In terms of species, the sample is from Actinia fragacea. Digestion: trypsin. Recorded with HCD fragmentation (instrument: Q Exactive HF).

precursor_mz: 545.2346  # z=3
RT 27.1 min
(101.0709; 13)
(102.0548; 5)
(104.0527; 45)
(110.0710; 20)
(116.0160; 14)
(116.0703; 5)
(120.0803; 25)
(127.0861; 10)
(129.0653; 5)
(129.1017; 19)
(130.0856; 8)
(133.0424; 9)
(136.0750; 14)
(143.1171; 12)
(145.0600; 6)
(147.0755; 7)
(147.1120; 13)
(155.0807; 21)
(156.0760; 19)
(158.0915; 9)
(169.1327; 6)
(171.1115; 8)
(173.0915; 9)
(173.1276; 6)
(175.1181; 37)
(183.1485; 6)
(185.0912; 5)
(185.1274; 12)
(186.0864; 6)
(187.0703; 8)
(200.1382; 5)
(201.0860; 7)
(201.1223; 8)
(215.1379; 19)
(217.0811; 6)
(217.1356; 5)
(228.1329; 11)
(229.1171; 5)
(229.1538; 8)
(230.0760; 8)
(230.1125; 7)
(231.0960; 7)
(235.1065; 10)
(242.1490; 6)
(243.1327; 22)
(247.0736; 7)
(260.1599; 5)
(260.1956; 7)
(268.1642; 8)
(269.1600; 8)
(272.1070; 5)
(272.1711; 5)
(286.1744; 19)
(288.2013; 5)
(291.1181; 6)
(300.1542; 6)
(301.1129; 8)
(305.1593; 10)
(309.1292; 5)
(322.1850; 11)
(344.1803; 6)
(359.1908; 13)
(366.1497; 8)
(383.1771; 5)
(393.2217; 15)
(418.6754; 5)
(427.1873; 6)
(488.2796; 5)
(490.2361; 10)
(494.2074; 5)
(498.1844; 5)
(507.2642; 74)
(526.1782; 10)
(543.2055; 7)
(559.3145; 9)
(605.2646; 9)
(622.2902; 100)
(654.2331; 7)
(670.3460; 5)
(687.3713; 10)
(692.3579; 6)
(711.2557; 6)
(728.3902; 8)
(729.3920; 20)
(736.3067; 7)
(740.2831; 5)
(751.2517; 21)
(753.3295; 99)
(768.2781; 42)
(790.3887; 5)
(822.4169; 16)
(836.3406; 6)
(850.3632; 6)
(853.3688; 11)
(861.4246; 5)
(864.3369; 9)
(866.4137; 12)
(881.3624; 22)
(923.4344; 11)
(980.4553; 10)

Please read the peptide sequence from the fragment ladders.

Precursor m/z = 545.2346, charge = 3+, neutral mass = 1632.682 Da.

From the C-terminus, the y series, with water plus one proton (19.018) as its origin:
y1 175.1181: +156.1003 = R
y2 322.1850: +147.0669 = F
y3 393.2217: +71.0367 = A
y4 507.2642: +114.0425 = N
y5 622.2902: +115.0260 = D
y6 753.3295: +131.0393 = M
y7 866.4137: +113.0842 = L/I
y8 923.4344: +57.0207 = G
y9 980.4553: +57.0209 = G
MH+ - last y ion: 653.23 = a stretch of undetermined residues

Beginning at a proton (1.007), read the b ions from the N-terminus:
b? 309.1292: +308.1219 = a stretch of undetermined residues
b? 366.1497: +57.0205 = G
b? 526.1782: +160.0285 = C(+57.02)
b? 654.2331: +128.0549 = Q
b? 711.2557: +57.0226 = G
b? 768.2781: +57.0224 = G
b? 881.3624: +113.0843 = L/I

Partial sequence: [gap 308.1219]GC[+57.0215]QGGLMDNAFR. L stands for leucine or isoleucine, which have the same mass.

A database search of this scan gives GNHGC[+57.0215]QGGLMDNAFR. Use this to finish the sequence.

308.1219 Da is GNH, whose residues add up to 308.123.
Total: 1632.689 Da calculated, 1632.682 Da from the precursor.

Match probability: 0.99
Explained peaks:
* 101.0709 = imm. Q
* 104.0527 = imm. M
* 110.0710 = imm. H
* 120.0803 = imm. F
* 133.0424 = imm. C(cam)
* 143.1171 = internal GL-CO
* 158.0915 = y1-NH3
* 171.1115 = internal GL
* 175.1181 = y1
* 186.0864 = internal QG
* 228.1329 = internal GGL
* 230.0760 = internal DN
* 247.0736 = internal MD
* 291.1181 = b3-H2O
* 301.1129 = internal DNA
* 305.1593 = y2-NH3
* 309.1292 = b3
* 322.1850 = y2
* 366.1497 = b4
* 393.2217 = y3
* 490.2361 = y4-NH3
* 498.1844 = a5
* 507.2642 = y4
* 526.1782 = b5
* 605.2646 = y5-NH3
* 622.2902 = y5
* 654.2331 = b6
* 711.2557 = b7
* 736.3067 = y6-NH3
* 740.2831 = a8
* 751.2517 = b8-NH3
* 753.3295 = y6
* 768.2781 = b8
* 853.3688 = a9
* 864.3369 = b9-NH3
* 866.4137 = y7
* 881.3624 = b9
* 923.4344 = y8
* 980.4553 = y9